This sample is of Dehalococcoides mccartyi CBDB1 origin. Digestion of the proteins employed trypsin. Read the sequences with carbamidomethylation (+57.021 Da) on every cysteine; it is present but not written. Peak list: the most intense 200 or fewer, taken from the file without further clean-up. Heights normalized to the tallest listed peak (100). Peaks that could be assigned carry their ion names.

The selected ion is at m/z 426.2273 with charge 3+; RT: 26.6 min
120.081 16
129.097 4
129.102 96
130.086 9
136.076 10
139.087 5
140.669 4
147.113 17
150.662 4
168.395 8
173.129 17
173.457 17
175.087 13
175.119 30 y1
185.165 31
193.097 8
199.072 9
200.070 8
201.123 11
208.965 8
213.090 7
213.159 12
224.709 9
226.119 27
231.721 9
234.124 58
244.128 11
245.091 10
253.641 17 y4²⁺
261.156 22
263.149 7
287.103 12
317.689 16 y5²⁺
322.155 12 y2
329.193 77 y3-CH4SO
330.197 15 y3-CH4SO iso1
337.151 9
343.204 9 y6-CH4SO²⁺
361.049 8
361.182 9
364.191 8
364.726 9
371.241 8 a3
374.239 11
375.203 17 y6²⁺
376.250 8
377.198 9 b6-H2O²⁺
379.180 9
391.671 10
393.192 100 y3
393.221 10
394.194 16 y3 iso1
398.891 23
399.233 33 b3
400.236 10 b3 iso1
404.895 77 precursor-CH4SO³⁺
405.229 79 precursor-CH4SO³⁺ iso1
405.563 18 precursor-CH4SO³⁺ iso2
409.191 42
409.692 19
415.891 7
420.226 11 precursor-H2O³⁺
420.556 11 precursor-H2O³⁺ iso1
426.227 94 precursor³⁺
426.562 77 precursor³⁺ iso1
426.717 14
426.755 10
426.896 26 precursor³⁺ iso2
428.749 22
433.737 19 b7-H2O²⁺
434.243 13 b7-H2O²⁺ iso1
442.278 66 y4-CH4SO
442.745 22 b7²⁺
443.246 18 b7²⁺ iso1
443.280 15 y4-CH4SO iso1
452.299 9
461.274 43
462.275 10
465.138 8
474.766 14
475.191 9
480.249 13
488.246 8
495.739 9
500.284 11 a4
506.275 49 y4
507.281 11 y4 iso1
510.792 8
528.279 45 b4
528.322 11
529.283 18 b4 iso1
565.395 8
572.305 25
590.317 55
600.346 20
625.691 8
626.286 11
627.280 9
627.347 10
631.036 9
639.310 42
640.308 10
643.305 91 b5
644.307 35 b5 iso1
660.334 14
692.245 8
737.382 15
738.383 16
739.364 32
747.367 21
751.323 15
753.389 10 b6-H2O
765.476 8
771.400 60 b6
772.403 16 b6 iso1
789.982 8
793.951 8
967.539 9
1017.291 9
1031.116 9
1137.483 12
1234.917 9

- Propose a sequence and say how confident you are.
  RLEEDKIAM[Oxidation]R
Probability: 99%